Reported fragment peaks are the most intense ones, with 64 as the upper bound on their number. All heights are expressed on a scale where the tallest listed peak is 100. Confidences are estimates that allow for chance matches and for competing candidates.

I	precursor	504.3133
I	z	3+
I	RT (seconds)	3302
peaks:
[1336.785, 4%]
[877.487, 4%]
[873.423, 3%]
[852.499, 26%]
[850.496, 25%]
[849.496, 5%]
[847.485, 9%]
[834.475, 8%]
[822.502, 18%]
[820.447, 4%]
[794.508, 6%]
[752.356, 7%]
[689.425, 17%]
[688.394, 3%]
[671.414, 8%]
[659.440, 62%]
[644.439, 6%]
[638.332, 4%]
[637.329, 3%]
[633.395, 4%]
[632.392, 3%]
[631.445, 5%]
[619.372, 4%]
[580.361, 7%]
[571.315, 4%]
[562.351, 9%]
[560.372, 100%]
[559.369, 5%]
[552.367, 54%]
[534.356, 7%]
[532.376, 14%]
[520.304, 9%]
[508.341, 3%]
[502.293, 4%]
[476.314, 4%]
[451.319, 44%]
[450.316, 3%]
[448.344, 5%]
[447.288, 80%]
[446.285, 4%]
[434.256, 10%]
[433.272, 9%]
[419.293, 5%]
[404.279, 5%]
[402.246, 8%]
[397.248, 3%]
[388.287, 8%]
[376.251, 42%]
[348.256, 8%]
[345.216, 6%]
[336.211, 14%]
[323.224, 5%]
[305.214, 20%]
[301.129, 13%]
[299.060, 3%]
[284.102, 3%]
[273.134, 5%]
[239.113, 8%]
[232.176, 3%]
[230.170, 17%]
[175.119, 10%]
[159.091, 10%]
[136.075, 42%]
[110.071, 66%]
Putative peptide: (+304.21)-AAIVYHTK(+304.21)
How sure: 0.99
PTMs: a TMTpro tag on the N-terminus and a TMTpro tag on K8 | Monoisotopic mass: 1509.9164 Da | Explained intensity: 71% | Cleavages seen: 7 of 7 | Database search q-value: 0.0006 | Residues whose order the peaks leave open: none
Assigned peaks: [(560.372, "b3"), (447.288, "b2"), (110.071, "imm. H"), (659.440, "b4"), (552.367, "y2"), (451.319, "y1"), (376.251, "b1"), (136.075, "imm. Y"), (305.214, "whole tag"), (822.502, "b5"), (689.425, "y3"), (336.211, "y3-H2O²⁺"), (532.376, "a3"), (301.129, "YH internal"), (348.256, "a1"), (834.475, "y4-H2O"), (671.414, "y3-H2O"), (239.113, "HT internal"), (534.356, "y2-H2O"), (794.508, "a5"), (345.216, "y3²⁺"), (631.445, "a4"), (273.134, "YH-CO internal"), (419.293, "a2")]

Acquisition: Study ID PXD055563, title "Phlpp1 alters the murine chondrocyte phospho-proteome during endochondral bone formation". Species sampled: Mus musculus. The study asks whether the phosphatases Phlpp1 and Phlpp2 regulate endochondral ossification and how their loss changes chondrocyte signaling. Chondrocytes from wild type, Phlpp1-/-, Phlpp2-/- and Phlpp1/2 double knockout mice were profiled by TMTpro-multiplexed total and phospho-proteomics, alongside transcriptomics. The digesting enzyme was trypsin. What were the spectra measured on? Orbitrap Fusion Lumos.